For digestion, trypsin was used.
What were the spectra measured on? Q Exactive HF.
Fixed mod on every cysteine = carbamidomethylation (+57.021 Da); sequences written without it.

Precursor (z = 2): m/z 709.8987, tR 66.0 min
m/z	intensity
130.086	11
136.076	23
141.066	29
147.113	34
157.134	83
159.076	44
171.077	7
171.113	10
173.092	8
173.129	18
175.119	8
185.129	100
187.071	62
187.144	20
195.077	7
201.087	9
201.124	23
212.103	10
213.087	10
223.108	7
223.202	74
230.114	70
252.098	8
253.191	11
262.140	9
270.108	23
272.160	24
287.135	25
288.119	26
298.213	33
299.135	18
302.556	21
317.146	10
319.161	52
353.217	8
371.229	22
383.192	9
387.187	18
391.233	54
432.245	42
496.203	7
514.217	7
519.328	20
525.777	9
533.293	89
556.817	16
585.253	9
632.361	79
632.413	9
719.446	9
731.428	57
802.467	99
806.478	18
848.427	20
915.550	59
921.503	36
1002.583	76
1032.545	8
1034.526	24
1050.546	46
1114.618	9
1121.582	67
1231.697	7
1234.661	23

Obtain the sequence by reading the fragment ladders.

The neutral mass calculated from the precursor m/z 709.8987 and charge 2+ is 1417.783 Da.

The y-ion series, read from the C-terminus, with a start of 19.018 (water plus a proton):
y1 147.113: +128.095 = K
y3 391.233: +244.120 = a gap that fits F + P, or L/I + M (order open)
y4 519.328: +128.095 = K
y5 632.413: +113.085 = L/I
y6 719.446: +87.033 = S
y7 806.478: +87.032 = S
y8 921.503: +115.025 = D
y9 1050.546: +129.043 = E
y10 1121.582: +71.036 = A
y11 1234.661: +113.079 = L/I
Interval from the last y ion to the full peptide (MH+): 184.13 = a gap that fits A + L/I (order open)

Series: b; read from: N-terminus; start: a proton (1.007):
b2 185.129: +184.122 = a gap that fits A + L/I (order open)
b3 298.213: +113.084 = L/I

Combined: [gap 184.122]LAEDSSLK[gap 244.120]K. These steps give only the mass of each gap. I and L are not distinguished.

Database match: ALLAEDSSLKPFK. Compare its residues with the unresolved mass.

The gap of 184.122 is AL, calculated 184.121.
The gap of 244.120 is PF, calculated 244.121.
Its calculated mass is 1417.782 Da, and the precursor gives 1417.783.

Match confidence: near certain
Fragment ions:
ion	m/z
b2	185.129
a2	157.134
y10	1121.582
y3	391.233
y9	1050.546
y8	921.503
y1	147.113
b3	298.213
y11	1234.661
y4	519.328
y7	806.478
y1-NH3	130.086
y9^2	525.777
y6	719.446
y5	632.413
y9-H2O	1032.545
Another precursor seems to contribute: GETQSLAVVTLGDK [z=2] - b2 187.071, y2 262.140, b3 288.119, y3 319.161, y4 432.245, y5 533.293, y6 632.361, y7 731.428, y8 802.467, y9 915.550, y10 1002.583, y12 1231.697